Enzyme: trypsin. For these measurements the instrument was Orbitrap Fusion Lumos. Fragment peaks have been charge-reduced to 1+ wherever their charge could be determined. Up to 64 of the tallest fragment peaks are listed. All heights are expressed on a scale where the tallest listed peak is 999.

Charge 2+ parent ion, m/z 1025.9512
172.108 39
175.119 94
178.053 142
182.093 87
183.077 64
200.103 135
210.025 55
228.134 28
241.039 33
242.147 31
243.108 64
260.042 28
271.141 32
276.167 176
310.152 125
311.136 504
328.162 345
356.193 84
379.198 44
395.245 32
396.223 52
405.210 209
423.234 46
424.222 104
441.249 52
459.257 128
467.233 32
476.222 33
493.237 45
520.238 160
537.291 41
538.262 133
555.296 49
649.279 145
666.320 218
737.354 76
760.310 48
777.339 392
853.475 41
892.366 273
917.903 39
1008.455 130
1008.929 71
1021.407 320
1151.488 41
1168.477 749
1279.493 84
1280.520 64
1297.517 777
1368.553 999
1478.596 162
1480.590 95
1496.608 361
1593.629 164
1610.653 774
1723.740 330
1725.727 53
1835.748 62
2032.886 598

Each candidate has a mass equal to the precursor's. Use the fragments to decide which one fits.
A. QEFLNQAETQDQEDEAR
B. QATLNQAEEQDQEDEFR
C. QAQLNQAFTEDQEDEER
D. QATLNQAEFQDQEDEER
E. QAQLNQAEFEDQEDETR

E, i.e. QAQLNQAEFEDQEDETR.

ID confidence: 99%
Annotated peaks: 175.119 is y1 | 276.167 is y2 | 405.210 is y3 | 520.238 is y4 | 649.279 is y5 | 777.339 is y6 | 892.366 is y7 | 1021.407 is y8 | 1168.477 is y9 | 1297.517 is y10 | 1368.553 is y11 | 1496.608 is y12 | 1610.653 is y13 | 1723.740 is y14 | 200.103 is b2 | 328.162 is b3 | 441.249 is b4 | 760.310 is y6-NH3 | 1478.596 is y12-H2O | 1593.629 is y13-NH3 | 182.093 is b2-H2O | 183.077 is b2-NH3 | 310.152 is b3-H2O | 311.136 is b3-NH3 | 423.234 is b4-H2O | 424.222 is b4-NH3 | 538.262 is b5-NH3 | 666.320 is b6-NH3 | 737.354 is b7-NH3 | 172.108 is a2 | 228.134 is int LN | 243.108 is int NQ | 356.193 is int QLN